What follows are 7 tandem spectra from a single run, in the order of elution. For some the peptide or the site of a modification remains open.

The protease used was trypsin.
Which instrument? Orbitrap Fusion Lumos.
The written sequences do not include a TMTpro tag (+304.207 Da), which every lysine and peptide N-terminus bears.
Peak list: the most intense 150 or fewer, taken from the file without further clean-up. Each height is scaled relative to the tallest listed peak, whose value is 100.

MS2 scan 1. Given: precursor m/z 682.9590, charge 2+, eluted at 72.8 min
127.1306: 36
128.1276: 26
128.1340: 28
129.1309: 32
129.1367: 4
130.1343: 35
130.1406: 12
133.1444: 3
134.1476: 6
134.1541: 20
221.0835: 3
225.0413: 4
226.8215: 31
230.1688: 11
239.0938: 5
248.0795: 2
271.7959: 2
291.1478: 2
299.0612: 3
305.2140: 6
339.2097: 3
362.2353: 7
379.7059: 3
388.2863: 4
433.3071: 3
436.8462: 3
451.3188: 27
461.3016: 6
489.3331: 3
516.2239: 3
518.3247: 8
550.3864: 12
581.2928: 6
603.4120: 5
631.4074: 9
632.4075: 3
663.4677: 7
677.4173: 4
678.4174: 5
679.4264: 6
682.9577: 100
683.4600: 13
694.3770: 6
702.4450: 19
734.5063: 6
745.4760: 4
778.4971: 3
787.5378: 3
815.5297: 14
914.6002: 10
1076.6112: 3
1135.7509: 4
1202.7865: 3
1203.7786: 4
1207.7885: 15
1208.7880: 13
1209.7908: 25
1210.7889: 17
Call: GVGLALVK (confidence 70%); or GVGLAIVK (confidence 30%)
Ions assigned under the best match: 682.9577: prec^2; 127.1306: tag reporter; 130.1343: tag reporter; 129.1309: tag reporter; 128.1340: tag reporter; 451.3188: y1; 128.1276: tag reporter; 134.1541: tag reporter; 702.4450: b5; 815.5297: b6; 683.4600: prec^2 13C; 130.1406: tag reporter; 550.3864: y2; 914.6002: b7; 631.4074: b4; 518.3247: b3; 362.2353: b1; 663.4677: y3; 734.5063: y4; 461.3016: b2; 305.2140: cleaved tag; 134.1476: tag reporter; 603.4120: a4; 129.1367: tag reporter; 133.1444: tag reporter; 433.3071: a2; 632.4075: b4 13C; 787.5378: a6

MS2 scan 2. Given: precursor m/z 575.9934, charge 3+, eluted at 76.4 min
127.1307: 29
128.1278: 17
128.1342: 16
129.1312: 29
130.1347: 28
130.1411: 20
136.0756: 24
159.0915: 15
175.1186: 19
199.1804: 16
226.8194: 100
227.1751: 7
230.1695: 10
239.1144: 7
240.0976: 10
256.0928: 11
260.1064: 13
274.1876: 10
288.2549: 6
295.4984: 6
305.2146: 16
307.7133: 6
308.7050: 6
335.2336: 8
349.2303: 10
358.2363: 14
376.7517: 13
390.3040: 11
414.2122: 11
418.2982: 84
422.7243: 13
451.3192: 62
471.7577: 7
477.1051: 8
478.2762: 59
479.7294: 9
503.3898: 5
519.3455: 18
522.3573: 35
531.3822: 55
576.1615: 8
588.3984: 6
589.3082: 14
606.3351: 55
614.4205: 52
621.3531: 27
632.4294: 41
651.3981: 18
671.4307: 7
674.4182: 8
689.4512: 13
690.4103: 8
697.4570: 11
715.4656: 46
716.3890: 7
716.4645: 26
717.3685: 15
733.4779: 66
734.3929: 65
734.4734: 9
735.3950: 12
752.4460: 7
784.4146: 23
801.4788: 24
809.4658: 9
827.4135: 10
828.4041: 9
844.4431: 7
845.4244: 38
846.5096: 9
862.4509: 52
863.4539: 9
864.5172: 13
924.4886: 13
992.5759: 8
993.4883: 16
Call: LLTTMQQQGFVR (confidence 99%)
Ions assigned: 418.2982: b1; 733.4779: b4; 734.3929: y6; 478.2762: y4; 606.3351: y5; 531.3822: b2; 862.4509: y7; 614.4205: b3-H2O; 715.4656: b4-H2O; 632.4294: b3; 845.4244: y7-NH3; 127.1307: tag reporter; 129.1312: tag reporter; 130.1347: tag reporter; 716.4645: b4-H2O 13C; 130.1411: tag reporter; 175.1186: y1; 128.1278: tag reporter; 993.4883: y8; 128.1342: tag reporter; 305.2146: cleaved tag; 717.3685: y6-NH3; 589.3082: y5-NH3; 864.5172: b5; 260.1064: int MQ; 735.3950: y6 13C; 390.3040: a1; 274.1876: y2; 846.5096: b5-H2O; 863.4539: y7 13C; 992.5759: b6; 503.3898: a2

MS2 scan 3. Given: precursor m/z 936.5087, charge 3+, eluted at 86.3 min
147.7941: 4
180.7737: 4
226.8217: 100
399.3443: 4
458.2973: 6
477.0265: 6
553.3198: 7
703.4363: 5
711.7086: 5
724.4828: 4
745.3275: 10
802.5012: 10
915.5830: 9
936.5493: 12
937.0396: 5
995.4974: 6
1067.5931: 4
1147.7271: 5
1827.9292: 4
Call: LAVDVIVNAANPSLMGGGGVDGAIHR (confidence 60%); or other (confidence 40%)
Ions assigned: 802.5012: b5; 915.5830: b6; 553.3198: y5; 995.4974: y11; 703.4363: b4

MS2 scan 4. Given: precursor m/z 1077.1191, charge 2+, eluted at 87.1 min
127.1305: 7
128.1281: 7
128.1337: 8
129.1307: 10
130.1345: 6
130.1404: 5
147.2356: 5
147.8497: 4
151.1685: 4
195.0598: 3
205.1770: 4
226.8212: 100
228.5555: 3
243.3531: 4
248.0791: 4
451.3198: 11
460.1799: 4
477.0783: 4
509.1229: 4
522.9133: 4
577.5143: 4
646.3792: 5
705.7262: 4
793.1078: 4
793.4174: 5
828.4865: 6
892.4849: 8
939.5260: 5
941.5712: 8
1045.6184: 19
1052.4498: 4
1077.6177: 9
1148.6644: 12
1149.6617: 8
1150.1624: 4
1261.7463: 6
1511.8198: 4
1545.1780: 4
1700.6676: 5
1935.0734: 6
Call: GGNLM(ox)VLPLDQMLK (confidence 90%)
Ions assigned: 1148.6644: y7; 451.3198: y1; 129.1307: tag reporter; 941.5712: b7-CH4SO; 892.4849: b6; 1149.6617: y7 13C; 128.1337: tag reporter; 127.1305: tag reporter; 128.1281: tag reporter; 130.1345: tag reporter; 1261.7463: y8; 828.4865: b6-CH4SO; 646.3792: b4; 793.4174: b5; 130.1404: tag reporter

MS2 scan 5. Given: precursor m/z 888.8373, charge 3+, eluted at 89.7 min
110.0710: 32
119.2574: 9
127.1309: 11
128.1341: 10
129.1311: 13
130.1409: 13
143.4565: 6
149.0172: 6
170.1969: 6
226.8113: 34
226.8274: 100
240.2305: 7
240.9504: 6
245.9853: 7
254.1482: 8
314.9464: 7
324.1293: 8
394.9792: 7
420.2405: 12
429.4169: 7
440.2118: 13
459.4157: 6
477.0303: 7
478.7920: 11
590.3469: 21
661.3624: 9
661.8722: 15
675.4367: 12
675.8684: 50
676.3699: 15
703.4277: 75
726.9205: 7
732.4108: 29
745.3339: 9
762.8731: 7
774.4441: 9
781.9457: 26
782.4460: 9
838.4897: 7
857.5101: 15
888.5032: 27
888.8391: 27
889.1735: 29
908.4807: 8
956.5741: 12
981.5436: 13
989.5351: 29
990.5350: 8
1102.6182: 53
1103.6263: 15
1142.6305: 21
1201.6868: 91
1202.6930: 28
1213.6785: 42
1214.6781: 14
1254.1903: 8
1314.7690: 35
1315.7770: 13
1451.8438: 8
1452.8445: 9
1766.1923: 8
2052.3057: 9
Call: DIGLPGVADAHIVLTNLTSQIGR (confidence 99%)
Ions assigned: 1201.6868: y11; 703.4277: b4; 1102.6182: y10; 675.8684: b11^2; 1213.6785: b10; 1314.7690: y12; 110.0710: imm. H; 889.1735: prec^3 13C; 989.5351: y9; 732.4108: b12^2; 1202.6930: y11 13C; 888.8391: prec^3; 781.9457: b13^2; 590.3469: b3; 1142.6305: b9; 676.3699: b11^2 13C; 1103.6263: y10 13C; 857.5101: b6; 1214.6781: b10 13C; 129.1311: tag reporter; 981.5436: y19^2; 130.1409: tag reporter; 440.2118: int PGVAD; 1315.7770: y12 13C; 956.5741: b7; 675.4367: a4; 420.2405: b1; 127.1309: tag reporter; 128.1341: tag reporter; 774.4441: y7; 782.4460: b13^2 13C; 661.3624: y6; 1452.8445: y13 13C; 1451.8438: y13; 990.5350: y9 13C; 254.1482: int PGV; 324.1293: int DAH; 838.4897: b14^2

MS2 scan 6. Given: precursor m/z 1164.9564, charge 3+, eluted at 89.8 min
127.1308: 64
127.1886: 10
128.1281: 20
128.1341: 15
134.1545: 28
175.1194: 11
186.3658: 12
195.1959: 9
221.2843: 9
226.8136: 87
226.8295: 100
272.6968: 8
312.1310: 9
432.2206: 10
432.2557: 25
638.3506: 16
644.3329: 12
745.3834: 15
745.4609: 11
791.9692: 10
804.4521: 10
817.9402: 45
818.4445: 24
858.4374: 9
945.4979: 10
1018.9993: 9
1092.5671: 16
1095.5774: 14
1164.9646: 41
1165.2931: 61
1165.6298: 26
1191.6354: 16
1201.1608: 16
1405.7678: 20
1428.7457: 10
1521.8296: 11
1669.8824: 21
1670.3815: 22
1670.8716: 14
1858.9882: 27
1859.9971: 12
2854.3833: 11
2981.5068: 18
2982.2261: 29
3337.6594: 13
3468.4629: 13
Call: AFDGYWGTKPQIDTLVFSITPDASVR (confidence 90%)
Ions assigned: 127.1308: tag reporter; 1165.2931: prec^3 13C; 817.9402: b9^2; 1164.9646: prec^3; 134.1545: tag reporter; 1858.9882: y17; 1165.6298: prec^3 13C2; 432.2557: y4; 818.4445: b9^2 13C; 128.1281: tag reporter; 1405.7678: y13; 638.3506: b3; 1201.1608: b16^2; 1092.5671: y10; 1191.6354: y11; 745.3834: y7; 128.1341: tag reporter; 1859.9971: y17 13C; 644.3329: y6; 175.1194: y1; 945.4979: y9; 858.4374: b5

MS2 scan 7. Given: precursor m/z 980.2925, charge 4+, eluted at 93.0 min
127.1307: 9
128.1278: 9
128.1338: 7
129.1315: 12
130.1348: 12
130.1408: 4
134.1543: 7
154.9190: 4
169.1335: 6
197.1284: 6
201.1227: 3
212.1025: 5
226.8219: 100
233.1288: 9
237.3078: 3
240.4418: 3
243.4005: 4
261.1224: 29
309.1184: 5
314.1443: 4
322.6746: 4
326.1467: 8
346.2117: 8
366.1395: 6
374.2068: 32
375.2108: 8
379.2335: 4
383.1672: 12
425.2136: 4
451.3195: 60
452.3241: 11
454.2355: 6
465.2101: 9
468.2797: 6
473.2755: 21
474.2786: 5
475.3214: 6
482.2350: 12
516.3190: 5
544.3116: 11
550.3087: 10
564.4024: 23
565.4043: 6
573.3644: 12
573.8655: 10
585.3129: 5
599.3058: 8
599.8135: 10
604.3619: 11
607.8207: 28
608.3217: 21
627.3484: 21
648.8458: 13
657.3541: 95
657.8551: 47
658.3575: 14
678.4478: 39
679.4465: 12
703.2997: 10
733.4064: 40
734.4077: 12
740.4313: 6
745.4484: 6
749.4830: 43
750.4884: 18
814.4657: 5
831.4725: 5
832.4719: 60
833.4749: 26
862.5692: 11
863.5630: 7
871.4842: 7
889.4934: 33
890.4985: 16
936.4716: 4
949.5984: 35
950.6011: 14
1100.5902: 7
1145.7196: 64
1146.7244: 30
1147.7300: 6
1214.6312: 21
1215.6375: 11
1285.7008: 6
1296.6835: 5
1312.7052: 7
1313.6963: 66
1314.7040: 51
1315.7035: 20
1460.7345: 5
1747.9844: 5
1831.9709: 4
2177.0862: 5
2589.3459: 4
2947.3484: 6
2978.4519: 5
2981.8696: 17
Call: GIEEVGPNNVPYIVATITSNSAGGQPVSLANLK (confidence 90%)
Ions assigned: 1313.6963: b10; 1145.7196: y8; 451.3195: y1; 832.4719: b5; 1314.7040: b10 13C; 749.4830: y4; 733.4064: b4; 678.4478: y3; 949.5984: y6; 889.4934: b6; 374.2068: int PYI; 1146.7244: y8 13C; 261.1224: int PY; 833.4749: b5 13C; 564.4024: y2; 1214.6312: b9; 473.2755: int VPYI; 1315.7035: b10 13C2; 750.4884: y4 13C; 890.4985: b6 13C; 950.6011: y6 13C; 129.1315: tag reporter; 383.1672: int GPNN; 734.4077: b4 13C; 679.4465: y3 13C; 573.3644: y8^2; 130.1348: tag reporter; 452.3241: y1 13C; 1215.6375: b9 13C; 544.3116: int PYIVA; 604.3619: b3; 862.5692: y5; 573.8655: y8^2 13C; 128.1278: tag reporter; 127.1307: tag reporter; 233.1288: int PY-CO; 375.2108: int PYI 13C; 326.1467: int PNN; 1100.5902: b8; 128.1338: tag reporter; 871.4842: b6-H2O; 134.1543: tag reporter; 197.1284: int VP; 565.4043: y2 13C; 475.3214: b2; 1285.7008: a10; 1147.7300: y8 13C2; 468.2797: int PVSLA; 169.1335: int VP-CO; 1296.6835: b10-NH3; 474.2786: int VPYI 13C; 212.1025: int PN; 516.3190: y7-NH3^2; 814.4657: b5-H2O; 425.2136: int PNNV; 130.1408: tag reporter; 314.1443: int AGGQ; 201.1227: int SL